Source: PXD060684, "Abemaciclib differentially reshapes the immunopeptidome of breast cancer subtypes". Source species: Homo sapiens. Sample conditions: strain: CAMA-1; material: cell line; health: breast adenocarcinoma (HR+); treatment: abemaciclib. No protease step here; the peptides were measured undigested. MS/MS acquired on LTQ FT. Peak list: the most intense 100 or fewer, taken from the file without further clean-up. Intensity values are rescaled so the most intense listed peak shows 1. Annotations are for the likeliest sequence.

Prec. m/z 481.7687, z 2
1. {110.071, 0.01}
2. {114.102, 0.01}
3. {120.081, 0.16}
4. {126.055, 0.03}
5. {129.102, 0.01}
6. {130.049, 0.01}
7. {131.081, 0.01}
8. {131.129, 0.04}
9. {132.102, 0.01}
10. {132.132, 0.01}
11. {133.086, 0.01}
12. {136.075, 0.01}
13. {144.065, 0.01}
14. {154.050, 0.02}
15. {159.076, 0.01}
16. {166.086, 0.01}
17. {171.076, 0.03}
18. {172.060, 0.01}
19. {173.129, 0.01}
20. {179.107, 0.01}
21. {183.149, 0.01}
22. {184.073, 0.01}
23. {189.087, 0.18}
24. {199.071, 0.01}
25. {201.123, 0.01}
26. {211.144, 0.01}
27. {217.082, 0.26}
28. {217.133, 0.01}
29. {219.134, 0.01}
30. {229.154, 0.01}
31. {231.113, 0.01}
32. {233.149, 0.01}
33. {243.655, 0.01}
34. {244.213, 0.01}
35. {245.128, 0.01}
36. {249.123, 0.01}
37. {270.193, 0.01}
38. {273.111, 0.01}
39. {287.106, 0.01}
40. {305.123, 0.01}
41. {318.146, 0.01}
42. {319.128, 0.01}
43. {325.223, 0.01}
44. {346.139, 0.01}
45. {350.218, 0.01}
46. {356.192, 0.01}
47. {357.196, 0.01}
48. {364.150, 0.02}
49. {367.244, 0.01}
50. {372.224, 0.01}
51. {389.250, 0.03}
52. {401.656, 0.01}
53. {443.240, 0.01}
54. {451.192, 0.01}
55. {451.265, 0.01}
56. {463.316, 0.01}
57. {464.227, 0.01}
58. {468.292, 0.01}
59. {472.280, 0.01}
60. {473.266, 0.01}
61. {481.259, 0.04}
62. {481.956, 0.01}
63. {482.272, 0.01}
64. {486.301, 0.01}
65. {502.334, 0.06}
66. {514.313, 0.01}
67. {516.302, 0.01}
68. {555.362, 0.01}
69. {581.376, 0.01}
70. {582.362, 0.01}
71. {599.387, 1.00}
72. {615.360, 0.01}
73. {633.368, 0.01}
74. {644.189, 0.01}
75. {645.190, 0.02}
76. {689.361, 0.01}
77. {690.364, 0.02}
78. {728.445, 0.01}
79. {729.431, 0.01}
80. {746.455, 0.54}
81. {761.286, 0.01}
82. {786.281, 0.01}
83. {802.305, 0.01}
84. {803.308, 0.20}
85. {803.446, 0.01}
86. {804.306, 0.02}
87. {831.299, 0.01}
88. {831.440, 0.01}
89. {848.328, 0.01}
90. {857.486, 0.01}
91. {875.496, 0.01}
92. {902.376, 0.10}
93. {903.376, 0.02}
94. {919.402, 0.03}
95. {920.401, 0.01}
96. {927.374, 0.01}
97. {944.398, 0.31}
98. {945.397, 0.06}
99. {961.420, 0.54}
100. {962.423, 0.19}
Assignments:
* 132.102 = y1+ +L
* 233.149 = y2+ +T
* 389.250 = y3+ +R
* 502.334 = y4+ +I
* 599.387 = y5+ +P
* 746.455 = y6+ +F
* 875.496 = y7+ +E
* 217.082 = b2+ +SE
* 364.150 = b3+ +F
* 831.440 = b7+
* 372.224 = y3-NH3+
* 581.376 = y5-H2O+
* 582.362 = y5-NH3+
* 728.445 = y6-H2O+
* 729.431 = y6-NH3+
* 857.486 = y7-H2O+
* 199.071 = b2-H2O+
* 346.139 = b3-H2O+
* 189.087 = a2+
* 183.149 = PI-CO internal
* 211.144 = PI internal
* 217.133 = FP-CO internal
* 245.128 = FP internal
* 270.193 = IR internal
* 367.244 = PIR internal
* 468.292 = PIRT internal
* 514.313 = FPIR internal
* 120.081 = immonium F
Top candidate: SEFPIRTL, firm
Mods: none | Formula: C44H71N11O13 | Calculated monoisotopic mass: 961.5233 Da | Mass error: -0.5 ppm | Bonds covered: 7 of 7 | Source protein: Cytoskeleton-associated protein 5 (CKAP5, Q14008) | Location: 1753-1760 | Precursor neutral mass: 961.523 Da | Residues the ladder does not order: none